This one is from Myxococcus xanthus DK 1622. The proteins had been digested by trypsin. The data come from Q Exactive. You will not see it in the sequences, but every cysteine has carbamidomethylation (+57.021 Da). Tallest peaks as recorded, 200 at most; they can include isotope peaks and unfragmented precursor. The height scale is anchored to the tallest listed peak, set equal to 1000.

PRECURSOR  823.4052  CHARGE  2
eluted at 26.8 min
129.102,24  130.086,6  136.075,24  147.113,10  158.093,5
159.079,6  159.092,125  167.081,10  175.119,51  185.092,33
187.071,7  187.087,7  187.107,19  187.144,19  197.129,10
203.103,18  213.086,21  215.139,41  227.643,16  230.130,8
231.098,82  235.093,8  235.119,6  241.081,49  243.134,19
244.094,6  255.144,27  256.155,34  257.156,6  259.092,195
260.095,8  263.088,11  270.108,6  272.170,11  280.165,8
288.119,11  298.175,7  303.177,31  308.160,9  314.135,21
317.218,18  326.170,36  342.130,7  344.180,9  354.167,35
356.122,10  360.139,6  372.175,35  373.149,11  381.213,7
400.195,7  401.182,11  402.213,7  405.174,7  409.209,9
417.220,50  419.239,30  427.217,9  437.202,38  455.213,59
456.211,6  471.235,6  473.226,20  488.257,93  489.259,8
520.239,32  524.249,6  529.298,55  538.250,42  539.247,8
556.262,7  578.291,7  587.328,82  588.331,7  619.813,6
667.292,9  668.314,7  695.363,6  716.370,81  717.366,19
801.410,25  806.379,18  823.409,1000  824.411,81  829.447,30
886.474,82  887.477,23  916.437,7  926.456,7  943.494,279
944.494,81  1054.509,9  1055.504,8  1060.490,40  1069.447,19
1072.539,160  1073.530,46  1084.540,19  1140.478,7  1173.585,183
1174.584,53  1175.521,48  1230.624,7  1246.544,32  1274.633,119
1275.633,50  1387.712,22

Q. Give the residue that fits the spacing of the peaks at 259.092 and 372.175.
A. Here the gap is 113.083, a match for leucine or isoleucine (L/I) with its residue mass of 113.084.

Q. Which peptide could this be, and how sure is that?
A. EELTTEGGLEVANQR
Match confidence: near certain, 99%
Other contenders: none

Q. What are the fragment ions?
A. 158.093 [y1-NH3]; 175.119 [y1]; 185.092 [TT-H2O internal]; 187.071 [EG internal]; 187.144 [LT-CO internal]; 197.129 [LT-H2O internal]; 203.103 [TT internal]; 215.139 [LT internal]; 231.098 [a2]; 241.081 [b2-H2O]; 243.134 [EL internal]; 244.094 [EGG internal]; 259.092 [b2]; 260.095 [b2 M+1]; 270.108 [TEG-H2O internal]; 288.119 [TEG internal]; 303.177 [y2]; 344.180 [a3]; 354.167 [b3-H2O]; 372.175 [b3]; 400.195 [y3-NH3]; 417.220 [y3]; 455.213 [b4-H2O]; 471.235 [y4-NH3]; 473.226 [b4]; 488.257 [y4]; 489.259 [y4 M+1]; 556.262 [b5-H2O]; 578.291 [y11-H2O^2+]; 587.328 [y5]; 588.331 [y5 M+1]; 716.370 [y6]; 823.409 [precursor^2+]; 829.447 [y7]; 886.474 [y8]; 887.477 [y8 M+1]; 943.494 [y9]; 944.494 [y9 M+1]; 1072.539 [y10]; 1173.585 [y11]; 1174.584 [y11 M+1]; 1274.633 [y12]; 1275.633 [y12 M+1]; 1387.712 [y13]

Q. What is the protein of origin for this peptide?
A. Pyridoxine 5'-phosphate synthase (pdxJ, Q1D499), residues 104 to 118.